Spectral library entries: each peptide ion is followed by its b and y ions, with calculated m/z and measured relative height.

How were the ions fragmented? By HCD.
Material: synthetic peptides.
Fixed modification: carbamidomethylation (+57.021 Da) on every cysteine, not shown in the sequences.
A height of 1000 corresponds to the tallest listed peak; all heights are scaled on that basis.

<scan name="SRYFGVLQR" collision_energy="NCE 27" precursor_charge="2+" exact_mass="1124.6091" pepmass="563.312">
<productMz>175.119 244.140 303.178 355.685 407.204 412.227 416.262 441.745 476.256 515.330 519.796 572.352 611.294 710.362 719.420 823.446 882.483 951.505</productMz>
<height>1000 366 108 36 56 52 133 46 33 73 87 427 60 366 317 336 653 464</height>
<ann>"y1+" "b2+" "y2+" "b6++" "b3+" "b7++" "y3+" "y7++" "b8++" "y4+" "y8++" "y5+" "b5+" "b6+" "y6+" "b7+" "y7+" "b8+"</ann>
</scan>

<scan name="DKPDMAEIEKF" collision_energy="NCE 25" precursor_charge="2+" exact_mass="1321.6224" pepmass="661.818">
<productMz>166.086 244.129 294.181 423.224 536.308 540.258 579.279 604.305 736.388 787.329 867.428 900.413 982.455 1029.456 1079.508 1157.551</productMz>
<height>257 362 167 68 58 313 182 277 56 73 79 86 47 215 1000 30</height>
<ann>"y1+" "b2+" "y2+" "y3+" "y4+" "y9++" "b10++" "y10++" "y6+" "b7+" "y7+" "b8+" "y8+" "b9+" "y9+" "b10+"</ann>
</scan>

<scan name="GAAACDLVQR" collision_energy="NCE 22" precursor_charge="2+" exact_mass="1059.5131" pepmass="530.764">
<productMz>129.066 175.119 200.103 271.140 303.178 395.697 402.246 431.171 431.216 466.735 502.253 515.330 546.198 630.357 659.282 758.350 790.388 861.425 886.409 932.462</productMz>
<height>162 183 546 441 318 248 282 89 341 852 60 151 58 466 107 126 1000 516 61 154</height>
<ann>"b2+" "y1+" "b3+" "b4+" "y2+" "y6++" "y3+" "b5+" "y7++" "y8++" "y9++" "y4+" "b6+" "y5+" "b7+" "b8+" "y6+" "y7+" "b9+" "y8+"</ann>
</scan>

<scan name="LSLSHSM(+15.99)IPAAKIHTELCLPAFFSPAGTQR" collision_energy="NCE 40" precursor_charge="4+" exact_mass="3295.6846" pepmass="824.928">
<productMz>175.119 201.123 315.172 461.247 532.284 538.298 625.330 629.337 716.369 772.366 863.437 885.450 923.498 1010.505 1081.542 1122.583 1178.595</productMz>
<height>708 398 355 182 318 336 204 1000 643 251 428 255 142 199 122 133 178</height>
<ann>"y1+" "b2+" "y6++" "y4+" "y5+" "b5+" "b6+" "y6+" "y7+" "b7+" "y8+" "b8+" "b17++" "y9+" "y10+" "y20++" "y11+"</ann>
</scan>

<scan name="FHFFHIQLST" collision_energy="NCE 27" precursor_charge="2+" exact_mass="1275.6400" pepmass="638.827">
<productMz>120.066 207.098 285.135 320.182 358.669 415.211 432.203 448.240 479.240 496.764 535.782 561.324 565.293 579.298 698.383 716.330 829.414 845.452 957.473 992.520 1070.557 1129.579 1157.589</productMz>
<height>38 128 513 38 38 42 170 50 1000 28 561 20 125 347 38 154 222 42 211 189 101 8 17</height>
<ann>"y1+" "y2+" "b2+" "y3+" "b5++" "b6++" "b3+" "y4+" "b7++" "y8++" "b8++" "y5+" "y9++" "b9++" "y6+" "b5+" "b6+" "y7+" "b7+" "y8+" "b8+" "y9+" "b9+"</ann>
</scan>

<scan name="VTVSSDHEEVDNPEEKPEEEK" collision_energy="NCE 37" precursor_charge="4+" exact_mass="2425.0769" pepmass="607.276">
<productMz>147.113 201.123 276.155 316.150 380.198 405.198 444.719 509.240 534.241 557.767 599.271 613.274 614.788 631.293 651.617 672.302 680.627 709.638 721.836 742.661 759.388 776.343 786.357 850.878 855.384 888.431 919.408 984.427 1017.474 1020.437 1063.953 1114.526 1198.522 1228.569 1343.596 1442.665 1571.707</productMz>
<height>176 459 206 17 22 102 13 15 56 405 20 163 65 1000 8 13 15 70 13 25 177 12 26 16 19 219 25 46 107 7 50 167 10 28 21 9 9</height>
<ann>"y1+" "b2+" "y2+" "y5++" "y6++" "y3+" "y7++" "y8++" "y4+" "y9++" "b16+++" "y15+++" "y10++" "y5+" "y16+++" "y11++" "y17+++" "y18+++" "y12++" "y19+++" "y6+" "y20+++" "y13++" "y14++" "b8+" "y7+" "y15++" "b9+" "y8+" "y17++" "y18++" "y9+" "b11+" "y10+" "y11+" "y12+" "y13+"</ann>
</scan>

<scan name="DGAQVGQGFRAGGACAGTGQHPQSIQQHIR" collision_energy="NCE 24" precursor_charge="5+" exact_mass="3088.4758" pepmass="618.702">
<productMz>173.056 175.119 244.093 372.151 397.735 471.220 510.603 529.610 553.289 553.807 601.289 606.632 636.808 649.318 714.876 765.400 793.911 812.068 829.430 873.762 909.445</productMz>
<height>278 120 448 556 90 301 83 132 92 193 208 327 214 96 208 235 1000 569 530 270 120</height>
<ann>"b2+" "y1+" "b3+" "b4+" "y6++" "b5+" "y13+++" "y14+++" "y15+++" "y9++" "b13++" "y16+++" "b14++" "y18+++" "y12++" "y13++" "y14++" "y23+++" "y15++" "y25+++" "y16++"</ann>
</scan>

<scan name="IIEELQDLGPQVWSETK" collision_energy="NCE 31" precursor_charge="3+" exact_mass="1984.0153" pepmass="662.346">
<productMz>147.113 227.175 356.218 464.235 485.261 487.751 598.345 630.317 650.314 749.383 815.410 841.430 974.494 1011.536 1031.516</productMz>
<height>1000 608 169 218 650 498 371 107 453 257 104 740 279 347 308</height>
<ann>"y1+" "b2+" "b3+" "y4+" "b4+" "y8++" "b5+" "y11++" "y5+" "y6+" "y14++" "b7+" "y8+" "b9+" "y9+"</ann>
</scan>

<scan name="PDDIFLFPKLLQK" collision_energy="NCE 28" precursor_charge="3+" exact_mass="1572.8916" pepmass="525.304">
<productMz>147.113 213.087 328.114 363.747 388.255 437.281 441.198 493.823 501.340 567.358 588.266 593.829 623.900 629.434 681.413 701.350 726.487 738.927 848.419 873.556 986.640 1133.708</productMz>
<height>232 198 252 685 44 251 195 83 84 280 507 57 182 92 617 612 942 1000 122 273 97 70</height>
<ann>"y1+" "b2+" "b3+" "y6++" "y3+" "y7++" "b4+" "y8++" "y4+" "y9++" "b5+" "b10++" "y10++" "y5+" "y11++" "b6+" "y6+" "y12++" "b7+" "y7+" "y8+" "y9+"</ann>
</scan>

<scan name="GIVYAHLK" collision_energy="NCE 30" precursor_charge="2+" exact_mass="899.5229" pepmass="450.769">
<productMz>147.113 171.113 260.197 270.181 316.182 365.716 397.256 468.293 631.356 641.341 730.425</productMz>
<height>366 510 97 122 52 271 218 333 1000 63 984</height>
<ann>"y1+" "b2+" "y2+" "b3+" "y5++" "y6++" "y3+" "y4+" "y5+" "b6+" "y6+"</ann>
</scan>

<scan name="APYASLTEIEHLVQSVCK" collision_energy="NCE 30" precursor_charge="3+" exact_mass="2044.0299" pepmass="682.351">
<productMz>136.075 147.113 169.097 307.143 332.160 403.198 606.798 720.371 721.869 821.927 833.455 857.446 938.977 970.514</productMz>
<height>462 191 563 294 342 264 157 325 279 764 212 1000 753 281</height>
<ann>"imm. Y" "y1+" "b2+" "y2+" "b3+" "b4+" "b11++" "y6+" "y12++" "y14++" "y7+" "y15++" "y16++" "y8+"</ann>
</scan>

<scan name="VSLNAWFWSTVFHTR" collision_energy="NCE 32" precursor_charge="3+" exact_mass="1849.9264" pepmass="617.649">
<productMz>175.119 187.108 207.116 276.167 413.226 414.235 485.272 517.264 560.294 590.799 659.362 683.838 719.357 760.410 847.442 1033.521 1180.590</productMz>
<height>223 706 131 109 117 75 100 89 486 177 294 129 117 407 1000 928 630</height>
<ann>"y1+" "b2+" "y3++" "y2+" "y3+" "b4+" "b5+" "y8++" "y4+" "y9++" "y5+" "y10++" "y11++" "y6+" "y7+" "y8+" "y9+"</ann>
</scan>